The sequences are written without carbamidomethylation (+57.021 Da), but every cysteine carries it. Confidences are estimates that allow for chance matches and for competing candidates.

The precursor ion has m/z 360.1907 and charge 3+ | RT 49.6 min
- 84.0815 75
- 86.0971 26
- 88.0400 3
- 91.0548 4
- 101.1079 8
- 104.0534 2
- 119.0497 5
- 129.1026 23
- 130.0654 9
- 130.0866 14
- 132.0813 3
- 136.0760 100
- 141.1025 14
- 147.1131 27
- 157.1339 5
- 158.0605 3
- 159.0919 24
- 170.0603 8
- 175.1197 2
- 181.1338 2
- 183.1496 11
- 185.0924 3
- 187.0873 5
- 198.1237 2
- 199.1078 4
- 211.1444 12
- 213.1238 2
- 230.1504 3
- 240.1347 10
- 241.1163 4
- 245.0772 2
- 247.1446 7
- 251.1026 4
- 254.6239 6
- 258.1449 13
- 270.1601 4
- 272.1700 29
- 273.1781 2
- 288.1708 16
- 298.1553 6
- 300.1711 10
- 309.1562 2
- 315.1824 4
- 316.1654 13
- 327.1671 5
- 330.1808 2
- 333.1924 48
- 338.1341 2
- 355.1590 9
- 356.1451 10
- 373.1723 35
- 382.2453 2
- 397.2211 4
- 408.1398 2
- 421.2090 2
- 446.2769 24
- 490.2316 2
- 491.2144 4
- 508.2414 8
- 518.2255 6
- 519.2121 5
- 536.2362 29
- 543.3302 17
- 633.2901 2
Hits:
* KEDYPLWK [0.99]
Chemical formula: C52H75N11O14
Calculated mass: 1077.5495 Da
Intensity explained: 82%
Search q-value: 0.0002
Source protein: Endopeptidase PepO (pepO, D8DYM9)
Protein's organism: Segatella baroniae
Order not fixed by the main ion series: K1-E2
Assignments:
- 136.0760: imm. Y
- 84.0815: imm. K-NH3
- 333.1924: y2
- 373.1723: b3
- 536.2362: b4
- 272.1700: y4++
- 147.1131: y1
- 86.0971: imm. L/I
- 446.2769: y3
- 159.0919: imm. W
- 129.1026: y1-H2O
- 543.3302: y4
- 130.0866: y1-NH3
- 258.1449: b2
- 316.1654: y2-NH3
- 211.1444: internal-PL
- 183.1496: internal-PL-CO
- 300.1711: internal-LW
- 356.1451: b3-NH3
- 240.1347: b2-H2O
- 355.1590: b3-H2O
- 508.2414: a4
- 101.1079: a1
- 518.2255: b4-H2O
- 519.2121: b4-NH3
- 187.0873: b3++
- 397.2211: internal-PLW
- 241.1163: b2-NH3
- 315.1824: y2-H2O
- 88.0400: imm. D
- 230.1504: a2
- 245.0772: internal-ED
- 408.1398: internal-EDY
- 633.2901: b5

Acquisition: This one is from Segatella baroniae B14. Conditions of this sample: strain: B14; material: cells; medium: M2-B. Digestion protease: trypsin. Tandem mass spectra were obtained on Q Exactive HF by means of HCD fragmentation.